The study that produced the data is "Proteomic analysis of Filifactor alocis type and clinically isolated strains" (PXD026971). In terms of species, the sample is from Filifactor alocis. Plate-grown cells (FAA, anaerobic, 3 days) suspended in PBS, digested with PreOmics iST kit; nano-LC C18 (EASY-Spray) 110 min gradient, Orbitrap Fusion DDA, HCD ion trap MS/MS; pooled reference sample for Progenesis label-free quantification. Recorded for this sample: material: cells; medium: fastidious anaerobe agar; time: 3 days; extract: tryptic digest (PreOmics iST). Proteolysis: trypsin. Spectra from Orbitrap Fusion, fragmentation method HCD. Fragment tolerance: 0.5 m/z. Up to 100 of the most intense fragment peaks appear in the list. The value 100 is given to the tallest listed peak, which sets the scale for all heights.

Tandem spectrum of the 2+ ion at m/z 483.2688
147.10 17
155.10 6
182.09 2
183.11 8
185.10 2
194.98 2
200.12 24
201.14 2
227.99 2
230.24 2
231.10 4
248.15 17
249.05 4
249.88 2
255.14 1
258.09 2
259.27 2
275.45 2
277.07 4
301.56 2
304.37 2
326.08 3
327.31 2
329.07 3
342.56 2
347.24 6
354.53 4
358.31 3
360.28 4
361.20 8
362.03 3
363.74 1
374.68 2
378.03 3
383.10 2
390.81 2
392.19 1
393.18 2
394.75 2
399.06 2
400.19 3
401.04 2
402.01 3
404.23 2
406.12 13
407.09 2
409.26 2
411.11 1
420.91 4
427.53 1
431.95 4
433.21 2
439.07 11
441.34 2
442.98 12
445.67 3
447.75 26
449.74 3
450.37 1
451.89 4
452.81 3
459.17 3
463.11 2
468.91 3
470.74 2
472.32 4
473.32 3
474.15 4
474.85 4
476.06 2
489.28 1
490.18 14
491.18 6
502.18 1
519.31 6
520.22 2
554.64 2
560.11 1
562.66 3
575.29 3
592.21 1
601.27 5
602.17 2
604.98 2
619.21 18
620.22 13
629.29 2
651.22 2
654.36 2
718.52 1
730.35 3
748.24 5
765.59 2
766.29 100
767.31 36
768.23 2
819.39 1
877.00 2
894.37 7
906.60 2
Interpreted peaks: y1 = 147.10; b2-NH3 = 183.11; b2 = 200.12; y2-NH3 = 231.10; y2 = 248.15; b3-H2O = 329.07; b3 = 347.24; y3 = 361.20; y3 isotope = 362.03; y7++ = 447.75; b4-NH3 = 459.17; y4-H2O = 472.32; y4 = 490.18; y4 isotope = 491.18; y5-H2O = 601.27; y5 = 619.21; y6 = 766.29; y6 isotope = 767.31; y7 = 894.37
Match: AKFEELTK
Confidence in the match: 0.99
Other possibilities: nothing close
Modified residues: none | Chemical formula: C44H72N10O14 | Theoretical neutral mass: 964.5229 Da | Intensity explained: 57% | Cleavages seen: 7 of 7 | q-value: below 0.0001